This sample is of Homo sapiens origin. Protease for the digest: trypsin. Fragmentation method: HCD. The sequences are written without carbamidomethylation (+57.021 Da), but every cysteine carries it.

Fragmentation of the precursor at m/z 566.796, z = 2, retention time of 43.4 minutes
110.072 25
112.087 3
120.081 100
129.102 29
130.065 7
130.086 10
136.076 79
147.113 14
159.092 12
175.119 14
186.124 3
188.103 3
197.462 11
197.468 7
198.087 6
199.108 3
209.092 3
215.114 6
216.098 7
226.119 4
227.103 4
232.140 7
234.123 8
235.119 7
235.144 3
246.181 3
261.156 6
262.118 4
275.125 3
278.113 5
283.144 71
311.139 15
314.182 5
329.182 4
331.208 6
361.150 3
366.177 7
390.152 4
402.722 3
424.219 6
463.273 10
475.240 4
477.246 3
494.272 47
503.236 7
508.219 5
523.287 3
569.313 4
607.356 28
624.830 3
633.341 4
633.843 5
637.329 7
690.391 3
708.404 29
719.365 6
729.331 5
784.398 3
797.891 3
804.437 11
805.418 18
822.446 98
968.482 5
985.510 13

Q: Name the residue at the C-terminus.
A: Arginine, symbol R.

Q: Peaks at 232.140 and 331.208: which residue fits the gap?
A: A difference of 99.068 is observed; it matches valine (V), residue mass 99.068.

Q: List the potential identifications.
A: FYNTIYVGR - very strong

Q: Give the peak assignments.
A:
112.087,imm(R-NH3)
120.081,imm(F)
136.076,imm(Y)
175.119,y1
188.103,NT-CO internal
198.087,NT-H2O internal
215.114,y2-NH3
216.098,NT internal
232.140,y2
278.113,YN internal
283.144,a2
311.139,b2
314.182,y3-NH3
329.182,NTI internal
331.208,y3
402.722,y7-H2O 2+
477.246,y4-NH3
494.272,y4
508.219,b4-H2O
607.356,y5
690.391,y6-H2O
708.404,y6
804.437,y7-H2O
805.418,y7-NH3
822.446,y7
968.482,y8-NH3
985.510,y8

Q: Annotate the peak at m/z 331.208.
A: What appears at m/z 331.208 is y3, namely the last 3 residues (VGR), charge 1+.

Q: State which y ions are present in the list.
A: y1, y2, y3, y4, y5, y6, y7 and y8.

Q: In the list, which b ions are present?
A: b2.